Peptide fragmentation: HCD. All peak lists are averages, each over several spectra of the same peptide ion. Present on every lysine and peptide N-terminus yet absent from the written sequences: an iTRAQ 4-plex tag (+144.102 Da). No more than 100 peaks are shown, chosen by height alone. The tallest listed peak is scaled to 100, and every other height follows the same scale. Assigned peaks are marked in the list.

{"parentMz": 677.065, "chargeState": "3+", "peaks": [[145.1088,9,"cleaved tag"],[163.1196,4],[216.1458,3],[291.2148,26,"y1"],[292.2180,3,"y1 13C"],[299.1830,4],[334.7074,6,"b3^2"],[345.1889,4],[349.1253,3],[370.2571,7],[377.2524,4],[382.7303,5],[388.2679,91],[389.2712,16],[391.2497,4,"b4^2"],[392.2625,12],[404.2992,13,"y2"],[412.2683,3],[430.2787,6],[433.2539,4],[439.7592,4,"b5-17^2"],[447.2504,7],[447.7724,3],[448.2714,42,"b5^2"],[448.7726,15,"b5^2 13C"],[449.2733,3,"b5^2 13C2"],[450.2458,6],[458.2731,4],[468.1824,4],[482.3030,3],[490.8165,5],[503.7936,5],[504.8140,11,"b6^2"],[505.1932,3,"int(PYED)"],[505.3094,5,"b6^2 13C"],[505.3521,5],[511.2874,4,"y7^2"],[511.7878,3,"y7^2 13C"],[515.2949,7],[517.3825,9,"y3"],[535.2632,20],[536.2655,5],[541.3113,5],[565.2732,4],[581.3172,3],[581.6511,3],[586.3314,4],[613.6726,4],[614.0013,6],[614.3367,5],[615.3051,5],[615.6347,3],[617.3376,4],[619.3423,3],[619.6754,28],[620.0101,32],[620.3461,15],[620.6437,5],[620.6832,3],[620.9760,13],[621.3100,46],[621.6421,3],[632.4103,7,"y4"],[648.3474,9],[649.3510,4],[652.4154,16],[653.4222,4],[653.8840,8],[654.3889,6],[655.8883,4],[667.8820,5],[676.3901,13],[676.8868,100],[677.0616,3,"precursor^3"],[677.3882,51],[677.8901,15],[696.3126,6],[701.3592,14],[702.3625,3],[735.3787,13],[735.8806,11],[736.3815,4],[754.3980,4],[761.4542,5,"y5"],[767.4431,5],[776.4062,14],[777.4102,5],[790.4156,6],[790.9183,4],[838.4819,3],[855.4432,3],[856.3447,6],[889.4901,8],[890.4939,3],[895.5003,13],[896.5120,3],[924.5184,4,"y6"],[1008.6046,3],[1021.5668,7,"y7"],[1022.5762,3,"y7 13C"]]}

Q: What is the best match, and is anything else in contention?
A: KHNLNLPYEDLLK
Conf.: 99%
Not ruled out: n/a